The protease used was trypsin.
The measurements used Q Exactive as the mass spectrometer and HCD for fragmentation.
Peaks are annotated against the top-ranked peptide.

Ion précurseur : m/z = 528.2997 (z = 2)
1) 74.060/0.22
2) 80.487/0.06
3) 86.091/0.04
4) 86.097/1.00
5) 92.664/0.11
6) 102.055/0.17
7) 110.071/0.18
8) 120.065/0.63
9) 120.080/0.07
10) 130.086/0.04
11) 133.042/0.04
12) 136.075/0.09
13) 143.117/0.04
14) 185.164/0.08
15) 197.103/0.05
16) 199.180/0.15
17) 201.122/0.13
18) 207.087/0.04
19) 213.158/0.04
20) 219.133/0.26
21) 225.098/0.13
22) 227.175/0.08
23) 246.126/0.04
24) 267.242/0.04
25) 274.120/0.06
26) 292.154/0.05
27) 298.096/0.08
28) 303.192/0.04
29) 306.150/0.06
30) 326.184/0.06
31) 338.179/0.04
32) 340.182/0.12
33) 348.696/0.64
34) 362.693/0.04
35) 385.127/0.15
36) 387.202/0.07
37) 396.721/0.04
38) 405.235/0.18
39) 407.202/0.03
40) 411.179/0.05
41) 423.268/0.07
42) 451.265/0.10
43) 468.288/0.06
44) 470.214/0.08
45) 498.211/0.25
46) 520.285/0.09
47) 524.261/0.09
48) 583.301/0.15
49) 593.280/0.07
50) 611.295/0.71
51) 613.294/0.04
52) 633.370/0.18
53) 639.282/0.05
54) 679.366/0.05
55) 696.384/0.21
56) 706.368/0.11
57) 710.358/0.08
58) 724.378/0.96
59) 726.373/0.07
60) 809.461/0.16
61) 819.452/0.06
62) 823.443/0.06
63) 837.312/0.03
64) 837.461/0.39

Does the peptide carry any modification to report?
Yes, this peptide carries carbamidomethylation on C5.

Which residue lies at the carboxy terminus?
It is threonine (T).

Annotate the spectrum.
- 120.065: y1+ +T
- 219.133: y2+ +V
- 227.175: b2+ +LL
- 451.265: b4+ +SH
- 611.295: b5+ +C[Carbamidomethyl]
- 306.150: b5++
- 724.378: b6+ +L
- 362.693: b6++
- 837.461: b7+ +L
- 102.055: y1-H2O+
- 201.122: y2-H2O+
- 593.280: b5-H2O+
- 706.368: b6-H2O+
- 819.452: b7-H2O+
- 199.180: a2+
- 423.268: a4+
- 583.301: a5+
- 696.384: a6+
- 185.164: int. LV-CO
- 197.103: int. SH-CO
- 207.087: int. SH-H2O
- 213.158: int. LV
- 225.098: int. SH
- 246.126: int. C[Carbamidomethyl]L-CO
- 274.120: int. C[Carbamidomethyl]L
- 298.096: int. HC[Carbamidomethyl]
- 338.179: int. LSH
- 385.127: int. SHC[Carbamidomethyl]
- 387.202: int. C[Carbamidomethyl]LL
- 411.179: int. HC[Carbamidomethyl]L
- 498.211: int. LSHC[Carbamidomethyl]
- 524.261: int. HC[Carbamidomethyl]LL
- 74.060: immonium T
- 86.097: immonium L/I
- 110.071: immonium H
- 133.042: immonium C(cam)

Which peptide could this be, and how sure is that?
LLSHC[Carbamidomethyl]LLVT
Conf.: near certain, 99%

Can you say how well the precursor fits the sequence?
Calculated m/z: 528.2995; error: +0.3 ppm.

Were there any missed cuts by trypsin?
No, none.

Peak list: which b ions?
b2, b4, b5, b6 and b7.

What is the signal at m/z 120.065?
The peak at m/z 120.065 comes from y1+, that is, the last residue (T), charge 1+.